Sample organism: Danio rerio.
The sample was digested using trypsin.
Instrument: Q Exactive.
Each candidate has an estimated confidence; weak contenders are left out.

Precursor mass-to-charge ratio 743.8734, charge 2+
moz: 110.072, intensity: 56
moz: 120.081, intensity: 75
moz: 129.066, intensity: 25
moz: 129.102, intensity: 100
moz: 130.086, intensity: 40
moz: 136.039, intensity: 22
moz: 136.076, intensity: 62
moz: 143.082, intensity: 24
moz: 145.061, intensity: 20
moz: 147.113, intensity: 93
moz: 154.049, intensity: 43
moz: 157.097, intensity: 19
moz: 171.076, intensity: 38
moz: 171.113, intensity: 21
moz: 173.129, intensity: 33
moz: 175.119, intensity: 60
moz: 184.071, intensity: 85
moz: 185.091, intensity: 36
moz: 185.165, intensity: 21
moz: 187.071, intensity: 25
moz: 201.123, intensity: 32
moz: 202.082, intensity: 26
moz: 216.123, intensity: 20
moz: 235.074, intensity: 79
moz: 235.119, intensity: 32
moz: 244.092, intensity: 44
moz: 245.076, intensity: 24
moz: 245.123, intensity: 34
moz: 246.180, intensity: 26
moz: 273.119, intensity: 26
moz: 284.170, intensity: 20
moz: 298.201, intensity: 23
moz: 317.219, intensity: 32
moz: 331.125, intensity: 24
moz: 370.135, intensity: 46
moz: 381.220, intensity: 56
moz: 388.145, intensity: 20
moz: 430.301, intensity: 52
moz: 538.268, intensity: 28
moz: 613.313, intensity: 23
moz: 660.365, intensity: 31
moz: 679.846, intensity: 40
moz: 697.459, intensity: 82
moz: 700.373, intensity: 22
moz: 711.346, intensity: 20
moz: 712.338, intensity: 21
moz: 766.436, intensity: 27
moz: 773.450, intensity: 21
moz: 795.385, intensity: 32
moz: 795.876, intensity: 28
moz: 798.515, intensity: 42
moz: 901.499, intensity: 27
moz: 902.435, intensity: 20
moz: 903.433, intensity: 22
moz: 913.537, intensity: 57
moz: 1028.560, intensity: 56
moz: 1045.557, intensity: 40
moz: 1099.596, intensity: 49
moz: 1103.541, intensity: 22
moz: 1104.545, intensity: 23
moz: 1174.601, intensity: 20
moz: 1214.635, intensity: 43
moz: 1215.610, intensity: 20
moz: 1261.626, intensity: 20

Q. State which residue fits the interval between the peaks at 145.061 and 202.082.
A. Gap 57.021: glycine (G), residue mass 57.021.

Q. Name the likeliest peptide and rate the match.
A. GSGADADDTPAVLAVK
Assignment confidence: very strong, 99%

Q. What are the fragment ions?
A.
| m/z | ion |
|---|---|
| 129.102 | y1-H2O |
| 147.113 | y1 |
| 184.071 | b3-H2O |
| 697.459 | y7 |
| 913.537 | y9 |
| 1028.560 | y10 |
| 430.301 | y4 |
| 1099.596 | y11 |
| 370.135 | b5-H2O |
| 244.092 | internal-GAD |
| 1214.635 | y12 |
| 798.515 | y8 |
| 130.086 | y1-NH3 |
| 245.123 | a4 |
| 317.219 | y3 |
| 246.180 | y2 |
| 202.082 | b3 |
| 273.119 | b4 |
| 331.125 | internal-SGAD |
| 388.145 | b5 |
| 145.061 | b2 |

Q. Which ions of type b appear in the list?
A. b2, b3, b4 and b5.

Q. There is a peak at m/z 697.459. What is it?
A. m/z 697.459 corresponds to y7, i.e. the last 7 residues (PAVLAVK), charge 1+.

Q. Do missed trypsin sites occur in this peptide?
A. It has none.

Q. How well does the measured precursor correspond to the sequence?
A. Referenced to the computed m/z of 743.8728, the error is +0.8 ppm.